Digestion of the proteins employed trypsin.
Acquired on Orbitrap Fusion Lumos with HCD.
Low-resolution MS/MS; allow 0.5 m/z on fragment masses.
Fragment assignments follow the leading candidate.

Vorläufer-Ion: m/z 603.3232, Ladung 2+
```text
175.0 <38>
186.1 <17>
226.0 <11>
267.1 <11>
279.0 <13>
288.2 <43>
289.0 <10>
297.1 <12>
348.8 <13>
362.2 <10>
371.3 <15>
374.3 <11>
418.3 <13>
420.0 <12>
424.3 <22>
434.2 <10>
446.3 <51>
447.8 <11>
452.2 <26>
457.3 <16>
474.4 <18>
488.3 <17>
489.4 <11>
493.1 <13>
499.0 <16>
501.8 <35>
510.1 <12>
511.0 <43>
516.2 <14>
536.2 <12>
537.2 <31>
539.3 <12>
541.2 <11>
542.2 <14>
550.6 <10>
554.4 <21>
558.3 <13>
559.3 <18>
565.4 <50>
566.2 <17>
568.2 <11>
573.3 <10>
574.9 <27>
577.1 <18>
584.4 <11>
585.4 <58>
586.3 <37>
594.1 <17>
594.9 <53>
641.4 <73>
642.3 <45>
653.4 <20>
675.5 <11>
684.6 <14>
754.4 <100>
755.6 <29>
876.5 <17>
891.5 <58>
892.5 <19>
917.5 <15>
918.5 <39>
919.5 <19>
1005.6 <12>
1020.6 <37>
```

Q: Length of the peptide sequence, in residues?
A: Number of residues: 10.

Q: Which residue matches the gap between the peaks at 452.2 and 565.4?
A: It works out to 113.2, which fits leucine or isoleucine (L/I) (residue mass 113.1).

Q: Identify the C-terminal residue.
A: Arginine, symbol R.

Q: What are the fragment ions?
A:
ion	m/z
y1	175.0
y2	288.2
y4	554.4
y5	641.4
y6	754.4
y7	891.5
y7++	446.3
y8	1020.6
y8++	511.0
y9++	574.9
b2	186.1
b4	452.2
b5	565.4
b8	918.5
b4-H2O	434.2
a4	424.3
b5 isotope	566.2
y6 isotope	755.6
y7 isotope	892.5
b8 isotope	919.5

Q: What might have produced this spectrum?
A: GKEHLSHEIR
ID confidence: 0.99

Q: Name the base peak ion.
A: m/z 754.4 = y6; the last 6 residues (LSHEIR), charge 1+.

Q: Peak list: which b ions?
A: b2, b4, b5 and b8.

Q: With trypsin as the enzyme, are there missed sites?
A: 1, namely after K2.

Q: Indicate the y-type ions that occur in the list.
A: y1, y2, y4, y5, y6, y7, y8 and y9.